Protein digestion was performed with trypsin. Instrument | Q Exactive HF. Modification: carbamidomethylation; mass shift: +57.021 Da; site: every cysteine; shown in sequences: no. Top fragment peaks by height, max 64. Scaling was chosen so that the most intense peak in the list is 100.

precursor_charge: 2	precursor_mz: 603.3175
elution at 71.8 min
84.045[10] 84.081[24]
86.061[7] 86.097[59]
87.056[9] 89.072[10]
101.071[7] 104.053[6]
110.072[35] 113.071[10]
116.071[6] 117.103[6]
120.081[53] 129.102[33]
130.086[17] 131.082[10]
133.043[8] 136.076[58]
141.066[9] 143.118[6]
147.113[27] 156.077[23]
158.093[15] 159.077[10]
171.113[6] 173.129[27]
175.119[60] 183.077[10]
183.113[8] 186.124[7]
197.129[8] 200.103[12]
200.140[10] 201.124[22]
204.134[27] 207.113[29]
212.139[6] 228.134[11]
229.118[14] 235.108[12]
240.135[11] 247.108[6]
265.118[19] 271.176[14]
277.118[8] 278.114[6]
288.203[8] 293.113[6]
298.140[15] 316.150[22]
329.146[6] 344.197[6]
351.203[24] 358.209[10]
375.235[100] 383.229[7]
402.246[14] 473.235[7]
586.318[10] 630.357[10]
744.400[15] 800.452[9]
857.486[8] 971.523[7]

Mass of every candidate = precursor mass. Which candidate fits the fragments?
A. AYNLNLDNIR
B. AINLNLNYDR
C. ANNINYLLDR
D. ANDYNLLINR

AYNLNLDNIR, choice A. Count the b and y ions that match: 8 for A, 1 for B, 1 for C and 2 for D.

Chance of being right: 0.99
Marked peaks: [(175.119, "y1 +R"), (288.203, "y2 +I"), (402.246, "y3 +N"), (630.357, "y5 +LD"), (744.400, "y6 +N"), (857.486, "y7 +L"), (971.523, "y8 +N"), (235.108, "b2 +AY"), (158.093, "y1-NH3"), (271.176, "y2-NH3"), (207.113, "a2"), (86.097, "immonium L/I"), (87.056, "immonium N"), (136.076, "immonium Y")]